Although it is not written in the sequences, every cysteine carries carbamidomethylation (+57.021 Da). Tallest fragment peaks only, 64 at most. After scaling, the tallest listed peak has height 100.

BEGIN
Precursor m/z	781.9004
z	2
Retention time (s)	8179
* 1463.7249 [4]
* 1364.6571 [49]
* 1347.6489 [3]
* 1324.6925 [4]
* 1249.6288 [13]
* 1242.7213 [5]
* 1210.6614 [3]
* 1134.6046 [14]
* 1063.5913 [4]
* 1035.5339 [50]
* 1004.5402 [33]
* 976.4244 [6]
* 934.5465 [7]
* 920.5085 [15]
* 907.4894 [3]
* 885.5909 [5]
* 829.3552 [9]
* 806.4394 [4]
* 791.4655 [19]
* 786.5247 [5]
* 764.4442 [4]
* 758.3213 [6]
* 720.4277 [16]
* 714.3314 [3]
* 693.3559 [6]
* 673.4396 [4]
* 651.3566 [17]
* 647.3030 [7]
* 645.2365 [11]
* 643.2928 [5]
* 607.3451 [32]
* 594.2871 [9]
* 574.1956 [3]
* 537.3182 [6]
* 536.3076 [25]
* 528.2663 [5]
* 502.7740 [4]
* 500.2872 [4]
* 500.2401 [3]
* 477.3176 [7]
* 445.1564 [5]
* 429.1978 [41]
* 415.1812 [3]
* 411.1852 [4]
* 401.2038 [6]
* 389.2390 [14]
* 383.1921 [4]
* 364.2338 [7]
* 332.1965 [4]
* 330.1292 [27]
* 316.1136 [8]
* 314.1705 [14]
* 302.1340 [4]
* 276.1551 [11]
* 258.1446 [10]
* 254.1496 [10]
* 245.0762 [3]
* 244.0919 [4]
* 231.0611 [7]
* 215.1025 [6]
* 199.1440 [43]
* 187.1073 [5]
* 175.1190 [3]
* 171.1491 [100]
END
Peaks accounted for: 276.16 = y2; 389.24 = y3; 536.31 = y4; 607.35 = y5; 720.43 = y6; 791.47 = y7; 920.51 = y8; 1035.53 = y9; 1134.60 = y10; 1249.63 = y11; 1364.66 = y12; 1463.72 = y13; 199.14 = b2; 314.17 = b3; 429.20 = b4; 528.27 = b5; 643.29 = b6; 258.14 = y2-H2O; 411.19 = b4-H2O; 171.15 = a2; 401.20 = a4; 187.11 = internal VD-CO; 215.10 = internal VD; 231.06 = internal DD; 245.08 = internal DE; 316.11 = internal DEA; 330.13 = internal VDD; 332.20 = internal IAF; 415.18 = internal VDEA; 445.16 = internal DDVD
First choice: VVDDVDEAIAFIEK [0.99]
Modifications: none
Chemical formula: C70H111N15O25
Mass error: -0.8 ppm
Intensity explained: 72%
Bonds covered: 12 of 13
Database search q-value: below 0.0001
Protein match: Gamma-glutamyl phosphate reductase (proA, O67166)
Taxon: Aquifex aeolicus
Precursor neutral mass: 1561.786 Da
Likely interfering peptide: LIHLPVIVGGENVPTLVGGEGFK [z=3] - 364.23 = b3; 477.32 = b4; 594.29 = y6; 673.44 = b6; 693.36 = y7; 786.52 = b7; 806.44 = y8; 885.59 = b8; 907.49 = y9; 1004.54 = y10; 1242.72 = b12

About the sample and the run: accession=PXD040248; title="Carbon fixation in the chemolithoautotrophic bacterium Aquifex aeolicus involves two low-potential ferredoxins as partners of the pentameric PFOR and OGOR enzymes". Sample origin: Aquifex aeolicus. Sample details: strain: VF5; material: cells; medium: SME mineral medium with thiosulfate under H2/CO2; time: late exponential phase; extract: total protein extract (5% SDS), S-Trap digestion. Proteins were cut into peptides with trypsin. Fragmentation: HCD; instrument: Q Exactive.